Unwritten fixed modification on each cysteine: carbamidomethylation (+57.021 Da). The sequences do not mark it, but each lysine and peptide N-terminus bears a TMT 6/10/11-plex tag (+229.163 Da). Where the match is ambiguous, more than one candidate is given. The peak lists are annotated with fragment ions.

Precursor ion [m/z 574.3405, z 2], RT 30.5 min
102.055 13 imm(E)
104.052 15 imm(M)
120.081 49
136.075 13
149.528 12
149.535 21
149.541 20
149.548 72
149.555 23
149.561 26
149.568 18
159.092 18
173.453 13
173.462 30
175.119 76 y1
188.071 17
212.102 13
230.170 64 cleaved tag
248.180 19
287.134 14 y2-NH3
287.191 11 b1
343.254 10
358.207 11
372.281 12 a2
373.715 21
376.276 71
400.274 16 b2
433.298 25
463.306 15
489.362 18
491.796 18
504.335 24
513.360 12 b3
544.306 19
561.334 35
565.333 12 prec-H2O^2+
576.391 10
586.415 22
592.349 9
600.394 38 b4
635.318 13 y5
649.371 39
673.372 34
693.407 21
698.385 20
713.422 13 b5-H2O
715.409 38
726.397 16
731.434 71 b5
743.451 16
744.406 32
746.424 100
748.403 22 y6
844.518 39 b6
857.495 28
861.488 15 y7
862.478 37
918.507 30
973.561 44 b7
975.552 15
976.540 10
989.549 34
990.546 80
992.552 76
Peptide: GILSMIER
Estimated probability: 0.99
Mods: only the fixed ones; Chemical formula: C47[13C]4H91N12[15N]O14S; Monoisotopic mass: 1146.6634 Da; Mass error: +2.7 ppm; Intensity explained: 28%; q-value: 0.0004; Organism: Homo sapiens; Neutral mass: 1146.666 Da; Order not shown by the fragments: none

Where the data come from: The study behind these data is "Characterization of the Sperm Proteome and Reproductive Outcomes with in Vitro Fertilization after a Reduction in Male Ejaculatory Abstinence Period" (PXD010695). Source species: Homo sapiens. Sample conditions: material: sperm from semen; clinical group: normal. Peptides were generated by digestion with trypsin. Instrument used: Orbitrap Fusion. Fragmentation used: HCD.